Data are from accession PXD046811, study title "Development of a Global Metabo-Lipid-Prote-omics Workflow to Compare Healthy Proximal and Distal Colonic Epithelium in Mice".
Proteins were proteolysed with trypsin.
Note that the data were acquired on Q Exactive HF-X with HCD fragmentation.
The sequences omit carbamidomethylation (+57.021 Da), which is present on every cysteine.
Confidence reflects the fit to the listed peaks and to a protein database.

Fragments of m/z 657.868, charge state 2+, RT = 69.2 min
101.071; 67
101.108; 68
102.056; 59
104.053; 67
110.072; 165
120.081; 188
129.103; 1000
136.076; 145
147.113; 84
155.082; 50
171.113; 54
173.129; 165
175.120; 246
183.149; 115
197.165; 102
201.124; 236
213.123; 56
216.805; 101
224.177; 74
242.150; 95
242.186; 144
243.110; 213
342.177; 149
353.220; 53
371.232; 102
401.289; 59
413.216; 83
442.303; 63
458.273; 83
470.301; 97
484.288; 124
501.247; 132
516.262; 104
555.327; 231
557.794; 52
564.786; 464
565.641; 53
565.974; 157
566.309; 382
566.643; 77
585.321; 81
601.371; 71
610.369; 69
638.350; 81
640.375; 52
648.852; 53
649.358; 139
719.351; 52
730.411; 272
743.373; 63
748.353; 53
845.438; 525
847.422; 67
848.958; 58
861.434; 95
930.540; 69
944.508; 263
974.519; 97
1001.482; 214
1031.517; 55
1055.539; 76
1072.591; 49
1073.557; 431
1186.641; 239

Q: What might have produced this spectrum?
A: KLEVN[Deamidated]EAELLR
Conf.: very strong, 99%

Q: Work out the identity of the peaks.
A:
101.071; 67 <unknown>
101.108; 68 <a1>
102.056; 59 <immonium E>
104.053; 67 <unknown>
110.072; 165 <unknown>
120.081; 188 <unknown>
129.103; 1000 <unknown>
136.076; 145 <unknown>
147.113; 84 <unknown>
155.082; 50 <unknown>
171.113; 54 <unknown>
173.129; 165 <unknown>
175.120; 246 <y1>
183.149; 115 <unknown>
197.165; 102 <unknown>
201.124; 236 <unknown>
213.123; 56 <unknown>
216.805; 101 <unknown>
224.177; 74 <b2-18>
242.150; 95 <unknown>
242.186; 144 <b2>
243.110; 213 <unknown>
342.177; 149 <unknown>
353.220; 53 <b3-18>
371.232; 102 <b3>
401.289; 59 <y3>
413.216; 83 <unknown>
442.303; 63 <a4>
458.273; 83 <unknown>
470.301; 97 <b4>
484.288; 124 <unknown>
501.247; 132 <unknown>
516.262; 104 <unknown>
555.327; 231 <unknown>
557.794; 52 <unknown>
564.786; 464 <unknown>
565.641; 53 <unknown>
565.974; 157 <unknown>
566.309; 382 <unknown>
566.643; 77 <unknown>
585.321; 81 <b5>
601.371; 71 <y5>
610.369; 69 <unknown>
638.350; 81 <unknown>
640.375; 52 <unknown>
648.852; 53 <precursor-18^2+>
649.358; 139 <precursor-17^2+>
719.351; 52 <unknown>
730.411; 272 <y6>
743.373; 63 <unknown>
748.353; 53 <unknown>
845.438; 525 <y7>
847.422; 67 <unknown>
848.958; 58 <unknown>
861.434; 95 <unknown>
930.540; 69 <unknown>
944.508; 263 <y8>
974.519; 97 <unknown>
1001.482; 214 <unknown>
1031.517; 55 <unknown>
1055.539; 76 <y9-18>
1072.591; 49 <unknown>
1073.557; 431 <y9>
1186.641; 239 <y10>

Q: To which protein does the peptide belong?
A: Caveolae-associated protein 1 (Cavin1, O54724), residues 139 to 149.

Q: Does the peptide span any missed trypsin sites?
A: Uncut after K1; total 1.

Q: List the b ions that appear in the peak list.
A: b2, b3, b4 and b5.

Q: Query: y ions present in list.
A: y1, y3, y5, y6, y7, y8, y9 and y10.